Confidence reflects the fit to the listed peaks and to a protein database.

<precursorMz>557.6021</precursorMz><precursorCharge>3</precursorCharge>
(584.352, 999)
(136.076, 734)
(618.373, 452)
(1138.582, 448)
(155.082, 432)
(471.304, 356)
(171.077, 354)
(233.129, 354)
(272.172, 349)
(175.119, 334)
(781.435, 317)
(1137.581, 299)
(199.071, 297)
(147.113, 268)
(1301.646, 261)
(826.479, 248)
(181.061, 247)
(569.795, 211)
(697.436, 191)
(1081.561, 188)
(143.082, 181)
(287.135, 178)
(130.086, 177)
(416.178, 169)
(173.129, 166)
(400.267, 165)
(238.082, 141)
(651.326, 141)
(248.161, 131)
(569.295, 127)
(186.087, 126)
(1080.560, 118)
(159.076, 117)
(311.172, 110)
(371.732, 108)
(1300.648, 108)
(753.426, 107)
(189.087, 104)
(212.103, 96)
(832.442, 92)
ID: [Acetyl]-SSGPYGGGGQYFAKPR - 0.99
Mods: acetylation on the N-terminus
Calculated mass: 1669.7849 Da
Matched intensity: 38%
From protein: Heterogeneous nuclear ribonucleoprotein A1 (HNRNPA1, P09651)
Protein positions: 337-352
Precursor neutral mass: 1669.784 Da
Residues the ladder does not order: S1-P4, G7-Q10
Fragment annotation: imm(Y) = 136.076; y5 = 618.373; y4 = 471.304; y2 = 272.172; y1 = 175.119; y6 = 781.435; y11 = 1137.581; b2-18 = 199.071; y3 = 400.267; y11(2+) = 569.295; y10 = 1080.560; y12 = 1300.648; a2 = 189.087

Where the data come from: Derived from Homo sapiens. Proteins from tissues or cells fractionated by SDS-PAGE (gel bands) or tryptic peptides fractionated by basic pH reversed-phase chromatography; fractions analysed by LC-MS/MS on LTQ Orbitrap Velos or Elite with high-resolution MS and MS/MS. Sample conditions: clinical group: histologically normal; time: fetal; material: ovary; extract: SDS-PAGE gel protein fractionation; method: gel fractionation, LTQ Orbitrap Velos; fraction: 18. The digestion used trypsin. Fragment ions were generated by HCD.